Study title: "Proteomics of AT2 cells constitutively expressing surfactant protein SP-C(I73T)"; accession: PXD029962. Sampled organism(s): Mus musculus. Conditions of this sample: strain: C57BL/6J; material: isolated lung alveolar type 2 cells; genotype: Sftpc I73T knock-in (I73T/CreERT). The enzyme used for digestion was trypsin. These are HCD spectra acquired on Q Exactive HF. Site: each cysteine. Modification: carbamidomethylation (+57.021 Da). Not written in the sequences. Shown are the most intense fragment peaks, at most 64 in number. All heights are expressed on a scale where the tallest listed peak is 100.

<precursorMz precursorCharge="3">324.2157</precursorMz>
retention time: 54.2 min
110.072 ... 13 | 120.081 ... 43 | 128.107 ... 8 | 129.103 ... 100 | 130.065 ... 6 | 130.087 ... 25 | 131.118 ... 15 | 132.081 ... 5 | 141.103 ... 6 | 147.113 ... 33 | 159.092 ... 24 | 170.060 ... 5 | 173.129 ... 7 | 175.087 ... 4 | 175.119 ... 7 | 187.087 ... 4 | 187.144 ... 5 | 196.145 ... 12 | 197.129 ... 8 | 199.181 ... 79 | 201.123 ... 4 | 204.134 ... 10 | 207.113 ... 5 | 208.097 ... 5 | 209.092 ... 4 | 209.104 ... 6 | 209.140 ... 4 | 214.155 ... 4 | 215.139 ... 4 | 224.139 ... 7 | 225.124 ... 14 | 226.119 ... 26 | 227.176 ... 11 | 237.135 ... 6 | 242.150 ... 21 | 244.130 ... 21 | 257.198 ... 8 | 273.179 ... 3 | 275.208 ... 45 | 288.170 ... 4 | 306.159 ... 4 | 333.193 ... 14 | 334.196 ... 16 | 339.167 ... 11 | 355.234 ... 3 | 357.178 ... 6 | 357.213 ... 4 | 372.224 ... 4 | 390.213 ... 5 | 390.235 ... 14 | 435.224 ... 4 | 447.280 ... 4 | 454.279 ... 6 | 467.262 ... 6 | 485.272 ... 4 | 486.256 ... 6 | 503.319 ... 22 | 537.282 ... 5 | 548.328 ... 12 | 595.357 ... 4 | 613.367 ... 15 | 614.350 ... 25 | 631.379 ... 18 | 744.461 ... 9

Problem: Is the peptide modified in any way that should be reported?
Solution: No modification to report.

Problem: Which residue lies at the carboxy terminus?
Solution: K, that is, lysine.

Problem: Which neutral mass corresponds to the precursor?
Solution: Take the m/z, subtract 1.00728, multiply what remains by 3, and you get 969.625 Da.

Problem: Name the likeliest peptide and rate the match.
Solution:
  LIIQLDKK - 0.99

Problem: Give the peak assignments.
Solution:
129.103 y1-H2O
130.087 y1-NH3
147.113 y1
199.181 a2
227.176 b2
257.198 y2-H2O
275.208 y2
355.234 int. IIQ
357.178 int. QLD
357.213 int. LDK
372.224 y3-H2O
390.235 y3
485.272 int. QLDK
503.319 y4
613.367 y5-H2O
614.350 y5-NH3
631.379 y5
744.461 y6

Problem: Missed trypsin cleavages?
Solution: The number of missed sites is 1: after K7.

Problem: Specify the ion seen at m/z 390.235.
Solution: m/z 390.235: y3, the last 3 residues (DKK), charge 1+.

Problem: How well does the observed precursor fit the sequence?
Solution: The mass error is +3.1 ppm, as the calculated m/z is 324.2147.